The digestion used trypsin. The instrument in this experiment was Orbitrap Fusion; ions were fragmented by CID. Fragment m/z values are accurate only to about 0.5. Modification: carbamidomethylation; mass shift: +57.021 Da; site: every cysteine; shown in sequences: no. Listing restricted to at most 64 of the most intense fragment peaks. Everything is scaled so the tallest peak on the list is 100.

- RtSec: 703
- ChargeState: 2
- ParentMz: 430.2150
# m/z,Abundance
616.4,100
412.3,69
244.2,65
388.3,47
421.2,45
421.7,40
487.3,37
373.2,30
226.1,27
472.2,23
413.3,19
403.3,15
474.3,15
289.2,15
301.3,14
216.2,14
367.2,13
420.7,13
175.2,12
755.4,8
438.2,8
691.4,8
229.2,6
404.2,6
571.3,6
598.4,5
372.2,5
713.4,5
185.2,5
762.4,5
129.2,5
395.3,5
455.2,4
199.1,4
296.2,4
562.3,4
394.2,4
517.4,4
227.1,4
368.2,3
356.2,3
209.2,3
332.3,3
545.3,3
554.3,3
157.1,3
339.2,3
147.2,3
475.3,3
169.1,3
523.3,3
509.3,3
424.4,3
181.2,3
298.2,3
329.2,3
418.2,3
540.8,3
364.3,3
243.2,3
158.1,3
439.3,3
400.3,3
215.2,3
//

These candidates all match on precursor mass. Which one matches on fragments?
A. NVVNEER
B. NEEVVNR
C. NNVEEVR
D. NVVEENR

It's B: NEEVVNR.

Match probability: 99%
Fragment annotation:
  175.2 y1+ +R
  289.2 y2+ +N
  388.3 y3+ +V
  487.3 y4+ +V
  616.4 y5+ +E
  244.2 b2+ +NE
  373.2 b3+ +E
  472.2 b4+ +V
  571.3 b5+ +V
  157.1 y1-H2O+
  598.4 y5-H2O+
  226.1 b2-H2O+
  356.2 b3-NH3+
  455.2 b4-NH3+
  554.3 b5-NH3+
  216.2 a2+
  421.2 p-H2O++